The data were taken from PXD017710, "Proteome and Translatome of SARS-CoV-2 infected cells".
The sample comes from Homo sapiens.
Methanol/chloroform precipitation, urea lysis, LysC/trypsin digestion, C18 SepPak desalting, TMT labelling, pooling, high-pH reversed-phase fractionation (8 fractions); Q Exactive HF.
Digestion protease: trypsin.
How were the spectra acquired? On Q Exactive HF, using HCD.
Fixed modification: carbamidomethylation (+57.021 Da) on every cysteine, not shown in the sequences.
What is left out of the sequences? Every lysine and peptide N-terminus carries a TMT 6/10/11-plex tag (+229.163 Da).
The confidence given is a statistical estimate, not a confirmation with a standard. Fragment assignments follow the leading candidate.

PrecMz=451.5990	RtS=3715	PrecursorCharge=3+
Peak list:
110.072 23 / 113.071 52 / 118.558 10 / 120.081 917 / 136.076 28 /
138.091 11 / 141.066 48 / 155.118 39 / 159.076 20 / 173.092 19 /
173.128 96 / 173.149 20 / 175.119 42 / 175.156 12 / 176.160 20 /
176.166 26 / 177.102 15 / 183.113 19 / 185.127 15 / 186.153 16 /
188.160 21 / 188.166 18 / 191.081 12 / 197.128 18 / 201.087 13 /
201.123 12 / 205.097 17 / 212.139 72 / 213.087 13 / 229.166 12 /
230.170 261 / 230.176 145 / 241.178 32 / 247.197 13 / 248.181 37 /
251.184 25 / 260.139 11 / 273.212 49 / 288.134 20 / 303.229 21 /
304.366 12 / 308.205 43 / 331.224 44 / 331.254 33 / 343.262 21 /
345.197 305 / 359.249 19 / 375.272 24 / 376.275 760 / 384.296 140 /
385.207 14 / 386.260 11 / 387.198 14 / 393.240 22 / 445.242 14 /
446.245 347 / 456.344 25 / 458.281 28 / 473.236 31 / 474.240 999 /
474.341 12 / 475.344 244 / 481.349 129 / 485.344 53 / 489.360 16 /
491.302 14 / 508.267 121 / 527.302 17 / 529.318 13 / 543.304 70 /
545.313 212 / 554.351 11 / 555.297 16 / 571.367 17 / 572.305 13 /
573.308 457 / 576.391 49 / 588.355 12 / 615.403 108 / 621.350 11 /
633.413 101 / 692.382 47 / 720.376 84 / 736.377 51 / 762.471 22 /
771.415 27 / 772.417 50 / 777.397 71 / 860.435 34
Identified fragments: 376.28 y1 +K | 475.34 y2 +V | 576.39 y3 +T | 633.41 y4 +G | 345.20 b1 +D | 474.24 b2 +E | 573.31 b3 +V | 720.38 b4 +F | 777.40 b5 +G | 359.25 y1-NH3 | 615.40 y4-H2O | 308.21 y4-H2O^2 | 762.47 y5-H2O | 555.30 b3-H2O | 860.44 b6-H2O | 446.25 a2 | 545.31 a3 | 692.38 a4 | 141.07 int(GT-H2O) | 159.08 int(GT) | 173.13 int(TV-CO) | 177.10 int(FG-CO) | 183.11 int(TV-H2O) | 201.12 int(TV) | 205.10 int(FG) | 120.08 Imm-F | 230.17 cleaved tag
Top hit: DEVFGTVK
Posterior probability: 0.99
Elemental formula: C56[13C]8H103N11[15N]2O18
Calculated monoisotopic mass: 1351.7753 Da
Backbone bonds with an ion: 7 of 7
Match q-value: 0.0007
Source protein: Twinfilin-1 (TWF1, Q12792)
Neutral mass: 1351.775 Da